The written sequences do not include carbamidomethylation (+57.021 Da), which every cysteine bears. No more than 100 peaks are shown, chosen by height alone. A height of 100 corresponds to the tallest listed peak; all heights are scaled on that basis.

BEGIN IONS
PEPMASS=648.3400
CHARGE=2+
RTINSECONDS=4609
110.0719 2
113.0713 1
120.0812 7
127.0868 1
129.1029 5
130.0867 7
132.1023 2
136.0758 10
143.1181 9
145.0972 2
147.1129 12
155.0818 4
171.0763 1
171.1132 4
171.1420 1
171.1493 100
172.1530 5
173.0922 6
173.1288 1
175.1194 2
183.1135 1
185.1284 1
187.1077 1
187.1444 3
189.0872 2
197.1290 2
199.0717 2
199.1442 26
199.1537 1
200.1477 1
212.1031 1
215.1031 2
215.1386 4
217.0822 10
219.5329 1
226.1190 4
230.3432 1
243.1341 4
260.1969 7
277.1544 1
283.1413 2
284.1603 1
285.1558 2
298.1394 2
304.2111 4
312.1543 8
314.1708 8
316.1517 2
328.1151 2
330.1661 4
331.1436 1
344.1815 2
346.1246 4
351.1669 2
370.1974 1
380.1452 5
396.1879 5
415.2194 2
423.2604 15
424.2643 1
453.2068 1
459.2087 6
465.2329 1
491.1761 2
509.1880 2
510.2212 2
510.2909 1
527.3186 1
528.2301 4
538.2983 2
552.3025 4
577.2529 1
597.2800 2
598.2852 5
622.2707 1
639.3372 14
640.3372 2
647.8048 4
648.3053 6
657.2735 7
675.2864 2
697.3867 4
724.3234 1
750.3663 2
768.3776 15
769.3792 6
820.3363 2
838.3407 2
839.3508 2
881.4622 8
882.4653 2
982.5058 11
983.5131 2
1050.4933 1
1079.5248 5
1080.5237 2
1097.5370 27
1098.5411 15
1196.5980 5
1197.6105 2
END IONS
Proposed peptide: VVDTLESEYLK - confident
Calculated mass: 1294.6656 Da | Precursor mass error: -0.2 ppm | Matched intensity: 76% | Backbone bonds with an ion: 10 of 10 | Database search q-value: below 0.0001 | Source protein: Basement membrane-specific heparan sulfate proteoglycan core protein (HSPG2, P98160) | Residues: 115-125 | Measured neutral mass: 1294.665 Da | Specificity: one end was not made by the enzyme
Explained peaks: y1 147.11, y2 260.20, y3 423.26, y4 552.30, y5 639.34, y6 768.38, y7 881.46, y8 982.51, y9 1097.54, y10 1196.60, b2 199.14, b3 314.17, b4 415.22, y1-H2O 129.10, y1-NH3 130.09, y6-H2O 750.37, y9-H2O 1079.52, b5-H2O 510.29, a2 171.15, internal-VD-CO 187.11, internal-TL-CO 187.14, internal-DT-CO 189.09, internal-TL-H2O 197.13, internal-DT-H2O 199.07, internal-VD 215.10, internal-TL 215.14, internal-DT 217.08, internal-LE 243.13, internal-YL 277.15, internal-VDT-H2O 298.14, internal-DTL-H2O 312.15, internal-VDT 316.15, internal-ESE-H2O 328.12, internal-DTL 330.17, internal-TLE 344.18, internal-ESE 346.12, internal-SEY 380.15, internal-DTLE 459.21, internal-ESEY 509.19, imm Y 136.08, a2 isotope 172.15, b2 isotope 200.15, y3 isotope 424.26, y5 isotope 640.34, y6 isotope 769.38, y7 isotope 882.47, y8 isotope 983.51, y9-H2O isotope 1080.52, y9 isotope 1098.54, y10 isotope 1197.61

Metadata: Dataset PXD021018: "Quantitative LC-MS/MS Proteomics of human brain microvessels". The specimen is from Homo sapiens. Experimental condition: material: brain microvessels; extract: tryptic peptides (FASP). The proteins had been digested by trypsin. The fragmentation method was HCD, and the measurements were made on Q Exactive HF.